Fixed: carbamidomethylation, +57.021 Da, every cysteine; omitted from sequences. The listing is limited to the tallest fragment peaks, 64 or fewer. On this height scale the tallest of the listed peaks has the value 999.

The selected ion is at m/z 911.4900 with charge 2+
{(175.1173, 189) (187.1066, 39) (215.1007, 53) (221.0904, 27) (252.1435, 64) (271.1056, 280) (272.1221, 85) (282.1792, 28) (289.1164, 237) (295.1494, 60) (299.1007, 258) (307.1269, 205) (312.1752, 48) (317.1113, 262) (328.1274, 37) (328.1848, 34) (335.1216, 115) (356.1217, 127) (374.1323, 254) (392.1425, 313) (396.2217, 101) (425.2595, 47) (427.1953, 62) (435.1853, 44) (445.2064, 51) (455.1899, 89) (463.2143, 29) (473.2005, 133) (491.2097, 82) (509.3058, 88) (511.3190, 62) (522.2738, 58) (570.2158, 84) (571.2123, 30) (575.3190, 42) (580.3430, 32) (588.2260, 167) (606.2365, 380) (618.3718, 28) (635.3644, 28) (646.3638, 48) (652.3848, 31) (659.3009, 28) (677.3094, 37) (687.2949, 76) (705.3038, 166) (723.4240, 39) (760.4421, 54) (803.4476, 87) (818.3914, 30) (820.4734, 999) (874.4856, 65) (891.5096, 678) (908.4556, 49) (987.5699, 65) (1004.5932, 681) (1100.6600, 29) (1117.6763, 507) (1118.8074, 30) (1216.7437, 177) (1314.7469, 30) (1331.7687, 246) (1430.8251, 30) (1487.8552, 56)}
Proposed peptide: [Acetyl]-EYGVDVLLAPALNIHR
Confidence: 80%
Also possible: another sequence or form, probability 20%
Observed mass: 1820.965 Da
Annotated peaks: 175.1173 y1 +R, 312.1752 y2 +H, 425.2595 y3 +I, 652.3848 y5 +LN, 723.4240 y6 +A, 820.4734 y7 +P, 891.5096 y8 +A, 1004.5932 y9 +L, 1117.6763 y10 +L, 1216.7437 y11 +V, 1331.7687 y12 +D, 1430.8251 y13 +V, 1487.8552 y14 +G, 335.1216 b2 +[Acetyl]-EY, 392.1425 b3 +G, 491.2097 b4 +V, 606.2365 b5 +D, 705.3038 b6 +V, 818.3914 b7 +L, 295.1494 y2-NH3, 522.2738 y4-NH3, 635.3644 y5-NH3, 803.4476 y7-NH3, 874.4856 y8-NH3, 987.5699 y9-NH3, 1100.6600 y10-NH3, 1314.7469 y12-NH3, 317.1113 b2-H2O, 374.1323 b3-H2O, 473.2005 b4-H2O, 588.2260 b5-H2O, 687.2949 b6-H2O, 307.1269 a2, 463.2143 a4, 677.3094 a6, 187.1066 int(VD-CO), 215.1007 int(VD), 221.0904 int(YG), 272.1221 int(GVD), 282.1792 int(LAP), 328.1848 int(DVL), 396.2217 int(PALN), 435.1853 int(YGVD), 509.3058 int(PALNI), 646.3638 int(PALNIH)

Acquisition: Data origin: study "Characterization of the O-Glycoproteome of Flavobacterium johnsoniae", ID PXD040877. Material from Flavobacterium johnsoniae UW101 was analysed. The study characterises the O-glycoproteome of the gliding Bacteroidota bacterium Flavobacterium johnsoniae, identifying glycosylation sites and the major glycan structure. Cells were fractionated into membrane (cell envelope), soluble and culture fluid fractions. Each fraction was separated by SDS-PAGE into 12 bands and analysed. Sample conditions: strain: UW101; material: soluble fraction; extract: SDS-PAGE gel bands, trypsin digest. For digestion, trypsin was used. MS used: Orbitrap Fusion Lumos.